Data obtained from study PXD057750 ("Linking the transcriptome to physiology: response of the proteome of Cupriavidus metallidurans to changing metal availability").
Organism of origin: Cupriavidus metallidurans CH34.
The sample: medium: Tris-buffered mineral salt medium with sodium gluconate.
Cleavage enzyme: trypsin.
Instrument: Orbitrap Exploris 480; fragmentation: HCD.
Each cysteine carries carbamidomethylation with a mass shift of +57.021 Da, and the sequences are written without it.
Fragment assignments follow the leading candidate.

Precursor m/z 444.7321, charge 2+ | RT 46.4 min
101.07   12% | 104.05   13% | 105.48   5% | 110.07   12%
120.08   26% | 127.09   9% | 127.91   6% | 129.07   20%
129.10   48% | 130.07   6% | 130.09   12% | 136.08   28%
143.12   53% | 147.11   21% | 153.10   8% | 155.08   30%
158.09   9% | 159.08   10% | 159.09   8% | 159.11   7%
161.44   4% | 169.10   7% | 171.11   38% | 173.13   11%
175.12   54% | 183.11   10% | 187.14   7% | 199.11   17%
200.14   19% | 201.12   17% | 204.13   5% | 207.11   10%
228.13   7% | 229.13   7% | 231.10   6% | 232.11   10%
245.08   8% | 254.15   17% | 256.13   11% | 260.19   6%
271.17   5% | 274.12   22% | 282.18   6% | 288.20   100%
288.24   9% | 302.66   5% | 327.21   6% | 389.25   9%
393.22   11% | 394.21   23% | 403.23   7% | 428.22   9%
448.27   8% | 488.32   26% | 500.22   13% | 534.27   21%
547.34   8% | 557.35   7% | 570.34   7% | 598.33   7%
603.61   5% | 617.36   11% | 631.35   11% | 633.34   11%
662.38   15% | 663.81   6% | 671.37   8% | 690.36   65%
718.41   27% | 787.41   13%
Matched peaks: {"y1 +R": 175.12, "y2 +I": 288.20, "y3 +D": 403.23, "y4 +M": 534.27, "y5 +V": 633.34, "y6 +G": 690.36, "y7 +P": 787.41, "y7^2+": 394.21, "b2 +TP": 199.11, "b3 +G": 256.13, "y1-NH3": 158.09, "y2-NH3": 271.17, "a2": 171.11, "a3": 228.13, "internal-PGV": 254.15, "internal-PGVMD": 500.22, "imm M": 104.05}
Best hit: TPGVMDIR
Confidence in the match: confident, 99%
Formula: C37H65N11O12S
Precursor mass error: -4.3 ppm
Matched intensity: 39%
Protein: Transcriptional regulator, AsnC/Lrp-family (Rmet_2647, Q1LK02)
Protein positions: 129-136
Taxon: Cupriavidus metallidurans
Measured neutral mass: 887.450 Da
Order taken from the database: none